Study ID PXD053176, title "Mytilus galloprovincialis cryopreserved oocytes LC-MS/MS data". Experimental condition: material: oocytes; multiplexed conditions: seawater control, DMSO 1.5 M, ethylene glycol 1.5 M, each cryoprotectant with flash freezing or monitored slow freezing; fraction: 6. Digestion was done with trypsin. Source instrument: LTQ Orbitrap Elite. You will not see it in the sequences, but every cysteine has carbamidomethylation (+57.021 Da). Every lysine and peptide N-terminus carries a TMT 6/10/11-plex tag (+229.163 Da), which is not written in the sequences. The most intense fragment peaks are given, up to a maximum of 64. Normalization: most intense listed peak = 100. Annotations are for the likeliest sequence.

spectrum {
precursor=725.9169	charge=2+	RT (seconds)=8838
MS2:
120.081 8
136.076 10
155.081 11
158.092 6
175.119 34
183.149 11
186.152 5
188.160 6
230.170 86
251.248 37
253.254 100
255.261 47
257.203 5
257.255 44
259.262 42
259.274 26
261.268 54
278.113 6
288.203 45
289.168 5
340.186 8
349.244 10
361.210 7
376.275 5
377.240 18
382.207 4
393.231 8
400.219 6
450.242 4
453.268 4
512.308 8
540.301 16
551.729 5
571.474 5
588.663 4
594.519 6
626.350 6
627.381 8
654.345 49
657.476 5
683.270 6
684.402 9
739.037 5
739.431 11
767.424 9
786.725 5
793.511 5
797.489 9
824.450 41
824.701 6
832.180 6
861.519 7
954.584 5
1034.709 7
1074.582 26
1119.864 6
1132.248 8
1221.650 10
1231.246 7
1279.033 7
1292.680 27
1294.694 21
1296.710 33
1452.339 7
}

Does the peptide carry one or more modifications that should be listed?
Nope.

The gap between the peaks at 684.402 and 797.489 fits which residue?
The difference is 113.087, which corresponds to leucine or isoleucine (L/I), residue mass 113.084.

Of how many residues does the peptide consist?
Length: 10 residues.

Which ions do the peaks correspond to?
y1 +R (175.119), y2 +I (288.203), y5 +PIE (627.381), y6 +G (684.402), y7 +I (797.489), y9 +YN (1074.582), b1 +F (377.240), b2 +Y (540.301), b3 +N (654.345), b4 +I (767.424), b5 +G (824.450), y1-NH3 (158.092), y3-NH3 (400.219), a1 (349.244), a2 (512.308), a3 (626.350), a4 (739.431), internal PIE (340.186), internal NIGP (382.207), internal PIEI (453.268), imm. F (120.081), imm. Y (136.076), tag ion (230.170)

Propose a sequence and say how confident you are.
FYNIGPIEIR - 0.99

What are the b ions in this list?
b1, b2, b3, b4 and b5.